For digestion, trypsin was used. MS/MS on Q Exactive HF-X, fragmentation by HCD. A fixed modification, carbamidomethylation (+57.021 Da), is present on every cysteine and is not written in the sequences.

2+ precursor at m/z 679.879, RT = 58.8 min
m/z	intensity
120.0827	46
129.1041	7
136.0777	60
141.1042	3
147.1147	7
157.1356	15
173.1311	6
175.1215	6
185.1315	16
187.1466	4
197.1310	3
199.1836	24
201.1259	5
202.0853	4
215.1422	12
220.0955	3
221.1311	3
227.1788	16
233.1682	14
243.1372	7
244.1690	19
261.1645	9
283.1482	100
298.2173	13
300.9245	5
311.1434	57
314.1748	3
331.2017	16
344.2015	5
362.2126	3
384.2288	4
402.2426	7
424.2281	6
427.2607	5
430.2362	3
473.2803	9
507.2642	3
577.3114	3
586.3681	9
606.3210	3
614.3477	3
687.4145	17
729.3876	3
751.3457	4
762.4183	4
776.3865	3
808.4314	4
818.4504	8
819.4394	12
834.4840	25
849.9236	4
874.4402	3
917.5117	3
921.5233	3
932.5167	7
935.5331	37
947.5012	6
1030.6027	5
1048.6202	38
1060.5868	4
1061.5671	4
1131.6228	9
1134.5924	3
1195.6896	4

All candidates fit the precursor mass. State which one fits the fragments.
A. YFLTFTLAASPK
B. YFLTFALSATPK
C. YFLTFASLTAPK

Answer: A

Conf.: secure
Peak assignments:
| m/z | ion |
|---|---|
| 147.1147 | y1 |
| 244.1690 | y2 |
| 331.2017 | y3 |
| 402.2426 | y4 |
| 473.2803 | y5 |
| 586.3681 | y6 |
| 687.4145 | y7 |
| 834.4840 | y8 |
| 935.5331 | y9 |
| 1048.6202 | y10 |
| 1195.6896 | y11 |
| 311.1434 | b2 |
| 424.2281 | b3 |
| 129.1041 | y1-H2O |
| 314.1748 | y3-NH3 |
| 384.2288 | y4-H2O |
| 1030.6027 | y10-H2O |
| 507.2642 | b4-H2O |
| 283.1482 | a2 |
| 157.1356 | LA-CO internal |
| 185.1315 | LA internal |
| 187.1466 | LT-CO internal |
| 197.1310 | LT-H2O internal |
| 215.1422 | LT internal |
| 233.1682 | FL-CO internal |
| 261.1645 | FL internal |
| 344.2015 | FLT-H2O internal |
| 362.2126 | FLT internal |
| 120.0827 | imm. F |
| 136.0777 | imm. Y |